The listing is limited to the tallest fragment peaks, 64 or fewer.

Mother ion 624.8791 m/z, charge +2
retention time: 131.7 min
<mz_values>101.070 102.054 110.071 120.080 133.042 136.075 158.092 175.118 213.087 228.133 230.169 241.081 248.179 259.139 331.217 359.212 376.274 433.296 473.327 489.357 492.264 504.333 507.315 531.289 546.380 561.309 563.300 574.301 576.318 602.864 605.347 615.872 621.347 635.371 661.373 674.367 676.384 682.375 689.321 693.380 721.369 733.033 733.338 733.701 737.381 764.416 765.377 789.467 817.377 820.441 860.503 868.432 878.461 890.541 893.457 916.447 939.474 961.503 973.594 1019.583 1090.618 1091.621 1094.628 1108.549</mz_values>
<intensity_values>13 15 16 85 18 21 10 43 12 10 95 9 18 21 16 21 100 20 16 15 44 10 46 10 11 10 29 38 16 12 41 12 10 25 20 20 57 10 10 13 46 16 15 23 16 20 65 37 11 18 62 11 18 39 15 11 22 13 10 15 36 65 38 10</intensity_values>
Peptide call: (+229.16)-EGFILALTR
Conf.: near certain, 99%
Not ruled out: none in contention
PTMs: a TMT 6/10/11-plex tag on the N-terminus
Calculated mass: 1247.7441 Da
Bond coverage: 7 of 8
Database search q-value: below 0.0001
From protein: N-acetyl-D-glucosamine kinase (NAGK, A0ABI7XNZ7)
Precursor neutral mass: 1247.744 Da
Order not fixed by the main ion series: G2-F3
Annotated peaks: 102.05 imm(E), 120.08 imm(F), 158.09 y1-NH3+, 175.12 y1+, 230.17 whole tag, 259.14 y2-NH3+, 331.22 a1+, 359.21 b1+, 563.30 b3+, 615.87 prec-H2O++, 676.38 b4+, 789.47 b5+, 860.50 b6+, 890.54 y8+, 973.59 b7+

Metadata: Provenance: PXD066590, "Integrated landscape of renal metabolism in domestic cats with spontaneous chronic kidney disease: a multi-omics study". The sample was sourced from Felis catus. Recorded for this sample: material: kidney cortex. Digest: trypsin. Spectra from Orbitrap Fusion Lumos.